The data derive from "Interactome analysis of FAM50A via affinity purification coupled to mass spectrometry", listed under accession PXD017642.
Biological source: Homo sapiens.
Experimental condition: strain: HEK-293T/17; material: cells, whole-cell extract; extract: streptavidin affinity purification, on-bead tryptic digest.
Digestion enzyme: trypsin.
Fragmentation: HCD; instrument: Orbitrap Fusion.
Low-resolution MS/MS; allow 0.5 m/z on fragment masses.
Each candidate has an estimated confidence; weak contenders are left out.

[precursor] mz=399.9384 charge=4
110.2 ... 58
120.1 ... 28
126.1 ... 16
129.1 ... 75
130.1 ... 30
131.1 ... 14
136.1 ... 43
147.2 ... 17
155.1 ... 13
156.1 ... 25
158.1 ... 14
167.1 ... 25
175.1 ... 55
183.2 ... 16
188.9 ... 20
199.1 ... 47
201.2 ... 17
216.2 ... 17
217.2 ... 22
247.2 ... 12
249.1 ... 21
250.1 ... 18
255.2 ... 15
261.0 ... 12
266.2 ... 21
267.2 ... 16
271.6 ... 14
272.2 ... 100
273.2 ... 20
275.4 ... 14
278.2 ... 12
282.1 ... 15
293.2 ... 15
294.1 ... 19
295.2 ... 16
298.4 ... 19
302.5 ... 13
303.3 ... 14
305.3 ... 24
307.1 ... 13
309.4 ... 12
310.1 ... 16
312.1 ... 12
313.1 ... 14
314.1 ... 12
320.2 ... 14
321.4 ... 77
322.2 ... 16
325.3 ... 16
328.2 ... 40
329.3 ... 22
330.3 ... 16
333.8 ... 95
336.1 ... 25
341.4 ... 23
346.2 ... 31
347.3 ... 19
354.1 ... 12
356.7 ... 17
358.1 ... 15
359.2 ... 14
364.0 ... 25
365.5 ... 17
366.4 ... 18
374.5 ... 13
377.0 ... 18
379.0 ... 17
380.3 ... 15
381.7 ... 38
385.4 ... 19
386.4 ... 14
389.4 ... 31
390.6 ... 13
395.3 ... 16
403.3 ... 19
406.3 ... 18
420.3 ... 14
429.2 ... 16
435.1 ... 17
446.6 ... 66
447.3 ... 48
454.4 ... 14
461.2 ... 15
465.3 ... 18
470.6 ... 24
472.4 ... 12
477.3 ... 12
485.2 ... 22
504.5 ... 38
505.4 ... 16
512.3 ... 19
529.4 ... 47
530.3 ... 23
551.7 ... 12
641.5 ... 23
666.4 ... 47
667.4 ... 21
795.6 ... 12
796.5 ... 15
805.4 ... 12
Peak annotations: 175.1 y1 +R, 272.2 y2 +P, 529.4 y4 +KE, 666.4 y5 +H, 333.8 y5++, 795.6 y6 +E, 446.6 y7++ +P, 217.2 b2 +ES, 346.2 b3 +E, 255.2 y2-NH3, 199.1 b2-H2O, 328.2 b3-H2O, 110.2 Imm-H, 667.4 y5 13C
Assignment: ESEMDLPEHKEPR
Reliability: 99%
Chemical formula: C66H105N19O25S | Theoretical neutral mass: 1595.7250 Da | Share of listed intensity explained: 28% | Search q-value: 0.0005 | From protein: Cytoplasmic dynein 2 intermediate chain 1 (DYNC2I1, Q8WVS4) | Species: Homo sapiens | Order not fixed by the main ion series: E1-S2, M4-L6, K10-E11